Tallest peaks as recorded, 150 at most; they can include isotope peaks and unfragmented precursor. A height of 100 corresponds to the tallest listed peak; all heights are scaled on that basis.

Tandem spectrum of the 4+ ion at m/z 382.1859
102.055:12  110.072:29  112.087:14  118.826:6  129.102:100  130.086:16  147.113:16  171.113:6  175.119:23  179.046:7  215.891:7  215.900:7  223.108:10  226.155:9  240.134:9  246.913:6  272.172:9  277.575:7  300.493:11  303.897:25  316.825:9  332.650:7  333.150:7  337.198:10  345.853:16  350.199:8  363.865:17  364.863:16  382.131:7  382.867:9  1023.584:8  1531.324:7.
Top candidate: no reliable match
Precursor neutral mass: 1524.714 Da

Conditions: The origin of the sample is Homo sapiens. Sample details: material: cultured cells (cell line). Instrument: Q Exactive HF.